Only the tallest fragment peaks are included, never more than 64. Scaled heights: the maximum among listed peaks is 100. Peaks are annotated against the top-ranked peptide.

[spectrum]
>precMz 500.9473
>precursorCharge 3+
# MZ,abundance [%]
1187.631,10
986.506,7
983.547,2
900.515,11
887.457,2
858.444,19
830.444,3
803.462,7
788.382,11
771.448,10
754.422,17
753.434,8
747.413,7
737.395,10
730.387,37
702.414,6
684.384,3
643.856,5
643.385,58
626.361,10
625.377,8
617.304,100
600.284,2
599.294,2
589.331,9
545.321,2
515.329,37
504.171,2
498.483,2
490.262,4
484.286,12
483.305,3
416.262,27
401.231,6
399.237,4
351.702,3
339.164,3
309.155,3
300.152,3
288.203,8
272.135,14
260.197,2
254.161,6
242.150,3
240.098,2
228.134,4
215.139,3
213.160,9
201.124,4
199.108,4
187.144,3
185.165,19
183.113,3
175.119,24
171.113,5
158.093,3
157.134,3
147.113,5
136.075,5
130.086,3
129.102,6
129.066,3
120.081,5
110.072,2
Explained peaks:
120.081	immonium F
158.093	y1-NH3
175.119	y1
228.134	QV internal
242.150	LQ internal
254.161	b2
288.203	y2
300.152	b5-H2O(2+)
309.155	b5(2+)
399.237	y3-NH3
401.231	b3
416.262	y3
515.329	y4
599.294	b5-H2O
617.304	b5
626.361	y5-NH3
643.385	y5
730.387	b6
754.422	y6-NH3
771.448	y6
858.444	b7
986.506	b8
Match: RPFTDLQQVQLR, 0.99
PTMs: none
Backbone bonds with an ion: 9 of 11
Measured neutral mass: 1499.820 Da
Stretches of unproven order: R1-P2, T4-D5

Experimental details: Organism(s): Arabidopsis thaliana. Conditions of this sample: strain: Col-0; material: root; treatment: biotin 150 µM, 1 h; extract: streptavidin pull-down of biotinylated proteins. Digest: trypsin. Mass spectrometer used: Q Exactive HF. Multiply charged fragments may be listed at their singly charged m/z, since the data were charge-deconvoluted.